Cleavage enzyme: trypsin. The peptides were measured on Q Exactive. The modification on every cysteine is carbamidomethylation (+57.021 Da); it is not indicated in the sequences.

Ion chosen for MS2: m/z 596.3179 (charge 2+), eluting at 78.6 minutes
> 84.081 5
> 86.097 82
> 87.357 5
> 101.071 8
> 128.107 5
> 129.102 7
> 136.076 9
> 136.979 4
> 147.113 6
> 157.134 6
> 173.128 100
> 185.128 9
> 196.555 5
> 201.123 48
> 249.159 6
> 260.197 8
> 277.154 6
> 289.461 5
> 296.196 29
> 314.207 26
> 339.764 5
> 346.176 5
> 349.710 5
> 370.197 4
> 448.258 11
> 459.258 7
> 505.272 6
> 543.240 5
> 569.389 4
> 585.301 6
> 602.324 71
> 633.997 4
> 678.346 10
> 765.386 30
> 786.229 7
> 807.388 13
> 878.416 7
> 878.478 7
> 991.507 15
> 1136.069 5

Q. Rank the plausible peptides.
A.
#1 TVLAETEGMLK (prob. 0.99)

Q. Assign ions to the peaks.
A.
147.113  y_1
260.197  y_2
448.258  y_4
678.346  y_6
807.388  y_7
991.507  y_9
201.123  b_2
314.207  b_3
129.102  y_1-H2O
296.196  b_3-H2O
173.128  a_2
157.134  int(LA-CO)
185.128  int(LA)
84.081  imm. K-NH3
86.097  imm. L/I

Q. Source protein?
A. Ribosome binding protein 1a (RRBP1, A0A671YV38), residues 837 to 847.

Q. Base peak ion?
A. m/z 173.128 is a_2: the first 2 residues (TV), charge 1+, minus CO.

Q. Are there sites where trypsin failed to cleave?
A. No.

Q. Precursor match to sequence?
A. The calculated m/z is 596.3181, so the error is -0.4 ppm.